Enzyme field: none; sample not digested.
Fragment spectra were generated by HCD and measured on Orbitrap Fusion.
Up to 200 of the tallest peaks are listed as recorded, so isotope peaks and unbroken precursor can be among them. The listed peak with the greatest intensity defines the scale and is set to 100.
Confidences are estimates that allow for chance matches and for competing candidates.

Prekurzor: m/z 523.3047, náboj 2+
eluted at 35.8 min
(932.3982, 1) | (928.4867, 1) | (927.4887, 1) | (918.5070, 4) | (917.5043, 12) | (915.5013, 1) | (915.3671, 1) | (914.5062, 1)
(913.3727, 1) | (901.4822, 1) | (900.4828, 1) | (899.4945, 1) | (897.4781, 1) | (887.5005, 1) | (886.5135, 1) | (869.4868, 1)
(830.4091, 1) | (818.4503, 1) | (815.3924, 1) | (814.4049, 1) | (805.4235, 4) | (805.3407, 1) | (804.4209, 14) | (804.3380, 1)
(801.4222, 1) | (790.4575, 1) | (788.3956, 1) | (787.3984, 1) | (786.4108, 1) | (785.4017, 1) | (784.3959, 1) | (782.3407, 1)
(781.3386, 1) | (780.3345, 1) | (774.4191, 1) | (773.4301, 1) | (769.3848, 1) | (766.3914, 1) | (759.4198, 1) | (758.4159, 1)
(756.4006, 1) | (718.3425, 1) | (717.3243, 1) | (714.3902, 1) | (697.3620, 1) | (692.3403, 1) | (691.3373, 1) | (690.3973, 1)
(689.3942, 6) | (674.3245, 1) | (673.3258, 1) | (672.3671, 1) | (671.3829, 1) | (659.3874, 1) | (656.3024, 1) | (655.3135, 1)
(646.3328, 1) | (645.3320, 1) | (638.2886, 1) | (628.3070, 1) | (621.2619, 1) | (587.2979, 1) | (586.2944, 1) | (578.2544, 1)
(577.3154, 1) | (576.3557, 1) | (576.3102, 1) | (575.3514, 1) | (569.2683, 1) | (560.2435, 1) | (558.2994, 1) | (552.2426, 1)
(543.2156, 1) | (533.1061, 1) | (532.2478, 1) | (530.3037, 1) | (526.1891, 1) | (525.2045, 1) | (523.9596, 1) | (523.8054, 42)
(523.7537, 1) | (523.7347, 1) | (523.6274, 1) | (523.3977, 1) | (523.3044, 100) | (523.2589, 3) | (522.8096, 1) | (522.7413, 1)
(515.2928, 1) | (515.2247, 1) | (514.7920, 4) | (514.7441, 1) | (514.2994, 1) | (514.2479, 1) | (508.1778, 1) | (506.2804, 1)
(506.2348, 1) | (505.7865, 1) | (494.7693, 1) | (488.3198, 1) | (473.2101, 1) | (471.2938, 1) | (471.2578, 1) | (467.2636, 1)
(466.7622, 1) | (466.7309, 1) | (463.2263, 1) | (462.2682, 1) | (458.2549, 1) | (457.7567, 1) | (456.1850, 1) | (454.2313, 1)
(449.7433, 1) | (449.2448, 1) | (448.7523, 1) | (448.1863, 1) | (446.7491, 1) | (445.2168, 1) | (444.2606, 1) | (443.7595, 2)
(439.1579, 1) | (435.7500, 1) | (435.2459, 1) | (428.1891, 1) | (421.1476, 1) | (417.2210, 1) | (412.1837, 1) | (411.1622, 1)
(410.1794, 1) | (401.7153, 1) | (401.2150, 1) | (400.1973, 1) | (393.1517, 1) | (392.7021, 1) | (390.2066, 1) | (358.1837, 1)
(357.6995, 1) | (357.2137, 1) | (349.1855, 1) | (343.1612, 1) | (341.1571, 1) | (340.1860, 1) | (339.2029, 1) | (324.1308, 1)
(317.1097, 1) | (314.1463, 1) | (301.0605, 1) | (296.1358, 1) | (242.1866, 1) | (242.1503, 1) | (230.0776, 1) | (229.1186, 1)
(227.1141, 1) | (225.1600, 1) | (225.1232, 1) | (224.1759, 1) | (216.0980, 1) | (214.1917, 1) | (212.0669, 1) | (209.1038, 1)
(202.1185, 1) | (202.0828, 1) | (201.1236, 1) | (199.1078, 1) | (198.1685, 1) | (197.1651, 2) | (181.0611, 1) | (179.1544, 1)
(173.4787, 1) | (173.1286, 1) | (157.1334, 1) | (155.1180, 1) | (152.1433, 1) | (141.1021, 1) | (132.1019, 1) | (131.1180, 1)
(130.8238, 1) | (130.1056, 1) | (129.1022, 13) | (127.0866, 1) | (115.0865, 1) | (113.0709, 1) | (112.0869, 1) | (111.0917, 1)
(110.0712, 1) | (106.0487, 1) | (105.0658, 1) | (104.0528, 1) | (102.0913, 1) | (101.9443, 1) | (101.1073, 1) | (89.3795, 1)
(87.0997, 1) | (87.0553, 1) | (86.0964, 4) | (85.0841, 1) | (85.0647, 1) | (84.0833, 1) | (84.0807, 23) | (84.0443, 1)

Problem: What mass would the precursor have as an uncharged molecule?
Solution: The expression (m/z − 1.00728) × 2 evaluates to 1044.595 Da.

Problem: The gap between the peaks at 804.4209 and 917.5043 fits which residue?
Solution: The interval measures 113.0834 and matches leucine or isoleucine (L/I), residue mass 113.0841.

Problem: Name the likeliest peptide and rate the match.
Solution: KLDNSRSIL
Conf.: 0.99
Runners-up: nothing close

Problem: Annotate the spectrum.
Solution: y_1 +L (132.1019) | y_4 +RSI (488.3198) | y_5 +S (575.3514) | y_6 +N (689.3942) | y_7 +D (804.4209) | y_8 +L (917.5043) | b_2 +KL (242.1866) | b_3 +D (357.2137) | b_4 +N (471.2578) | b_6 +SR (714.3902) | b_6 2+ (357.6995) | b_7 +S (801.4222) | b_7 2+ (401.2150) | b_8 +I (914.5062) | b_8 2+ (457.7567) | y_4-NH3 (471.2938) | y_6-H2O (671.3829) | y_6-NH3 (672.3671) | y_7-H2O (786.4108) | y_7-NH3 (787.3984) | y_8-H2O (899.4945) | y_8-NH3 (900.4828) | b_2-H2O (224.1759) | b_2-NH3 (225.1600) | b_3-H2O (339.2029) | b_3-NH3 (340.1860) | b_4-NH3 (454.2313) | b_6-NH3 (697.3620) | b_6-NH3 2+ (349.1855) | b_7-NH3 (784.3959) | b_7-NH3 2+ (392.7021) | b_8-NH3 (897.4781) | b_8-H2O 2+ (448.7523) | b_8-NH3 2+ (449.2448) | a_1 (101.1073) | a_2 (214.1917) | a_7 (773.4301) | a_8 (886.5135) | parent-H2O 2+ (514.2994) | parent-NH3 2+ (514.7920) | parent 2+ (523.3044) | internal SI-CO (173.1286) | internal SI (201.1236) | internal NS (202.0828) | internal LD (229.1186) | internal DN (230.0776) | internal DNS (317.1097) | internal LDN (343.1612) | internal NSR (358.1837) | internal NSRS (445.2168) | internal DNSR (473.2101) | imm(K-NH3) (84.0807) | imm(L/I) (86.0964) | imm(N) (87.0553) | imm(R-NH3) (112.0869) | imm(K-NH3) isotope (85.0841) | imm(L/I) isotope (87.0997) | b_7 2+ isotope (401.7153) | b_8-NH3 2+ isotope (449.7433) | b_8 2+ isotope (458.2549) | parent-NH3 2+ isotope (515.2928) | y_5 isotope (576.3557) | y_6 isotope (690.3973) | b_7-NH3 isotope (785.4017) | y_7-NH3 isotope (788.3956) | y_7 isotope (805.4235) | y_8-NH3 isotope (901.4822) | b_8 isotope (915.5013) | y_8 isotope (918.5070)

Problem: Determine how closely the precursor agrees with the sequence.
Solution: By calculation the m/z is 523.3037, which means an error of +2.0 ppm.

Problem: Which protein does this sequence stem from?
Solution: CTD nuclear envelope phosphatase 1 (CTDNEP1, O95476), residues 144 to 152.